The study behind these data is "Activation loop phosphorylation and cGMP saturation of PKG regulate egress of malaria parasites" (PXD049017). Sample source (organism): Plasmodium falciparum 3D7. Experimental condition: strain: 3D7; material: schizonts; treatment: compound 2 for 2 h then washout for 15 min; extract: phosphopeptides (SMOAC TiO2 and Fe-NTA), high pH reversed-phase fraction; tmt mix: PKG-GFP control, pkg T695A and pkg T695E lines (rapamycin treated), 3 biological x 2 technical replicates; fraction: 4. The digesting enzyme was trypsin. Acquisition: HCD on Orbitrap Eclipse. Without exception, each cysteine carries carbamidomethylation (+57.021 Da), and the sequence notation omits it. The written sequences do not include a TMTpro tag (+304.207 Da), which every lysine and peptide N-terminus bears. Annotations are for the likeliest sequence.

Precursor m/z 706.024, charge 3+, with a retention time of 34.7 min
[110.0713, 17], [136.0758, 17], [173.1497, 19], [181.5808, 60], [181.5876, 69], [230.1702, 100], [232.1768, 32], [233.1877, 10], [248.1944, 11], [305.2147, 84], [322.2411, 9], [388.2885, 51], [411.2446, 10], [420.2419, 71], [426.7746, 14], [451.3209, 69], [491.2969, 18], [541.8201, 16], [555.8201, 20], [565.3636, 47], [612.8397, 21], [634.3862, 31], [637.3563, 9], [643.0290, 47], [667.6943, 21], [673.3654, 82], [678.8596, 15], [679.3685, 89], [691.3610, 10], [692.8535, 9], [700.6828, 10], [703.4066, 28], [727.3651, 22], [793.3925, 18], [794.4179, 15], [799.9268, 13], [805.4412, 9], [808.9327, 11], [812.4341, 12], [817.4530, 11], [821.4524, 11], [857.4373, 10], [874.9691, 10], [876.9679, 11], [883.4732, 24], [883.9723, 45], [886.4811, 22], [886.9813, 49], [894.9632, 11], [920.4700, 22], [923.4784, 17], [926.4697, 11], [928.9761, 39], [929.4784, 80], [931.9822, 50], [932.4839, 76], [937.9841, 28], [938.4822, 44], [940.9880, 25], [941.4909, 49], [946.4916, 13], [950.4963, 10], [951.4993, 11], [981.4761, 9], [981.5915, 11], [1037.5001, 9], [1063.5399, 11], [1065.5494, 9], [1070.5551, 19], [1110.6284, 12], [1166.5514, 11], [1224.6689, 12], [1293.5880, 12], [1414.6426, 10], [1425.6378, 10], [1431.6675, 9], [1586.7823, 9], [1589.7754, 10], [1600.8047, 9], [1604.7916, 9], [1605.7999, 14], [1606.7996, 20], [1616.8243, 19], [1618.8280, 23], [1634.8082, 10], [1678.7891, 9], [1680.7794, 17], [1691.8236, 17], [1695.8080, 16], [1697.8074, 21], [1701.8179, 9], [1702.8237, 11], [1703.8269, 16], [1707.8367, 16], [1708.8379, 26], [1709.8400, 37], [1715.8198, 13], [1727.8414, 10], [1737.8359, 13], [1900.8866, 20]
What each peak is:
  451.3209 y1
  565.3636 y2
  420.2419 b1
  426.7746 b2²⁺
  981.5915 b3
  491.2969 b3²⁺
  1110.6284 b4
  555.8201 b4²⁺
  1224.6689 b5
  612.8397 b5²⁺
  692.8535 b6²⁺
  634.3862 y3-H3PO4
  794.4179 y4-H3PO4
  1037.5001 y6-H3PO4
  1166.5514 y7-H3PO4
  799.9268 y8-H3PO4²⁺
  727.3651 b7-H3PO4²⁺
  673.3654 parent-H3PO4³⁺
  805.4412 int. KEEN
  305.2147 tag ion
Putative IDs:
* DKEENCS[Phospho]NK: very strong
Mods: phosphorylation on S7; Elemental formula: C66[13C]21H146N17[15N]6O32PS; Theoretical neutral mass: 2115.0489 Da; Intensity explained: 24%; Cleavages seen: 8 of 8; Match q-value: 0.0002; From protein: Coiled-coil domain-containing protein 52 (PF3D7_0926800, Q8I2P1); Location: 1157-1165; Protein's organism: Plasmodium falciparum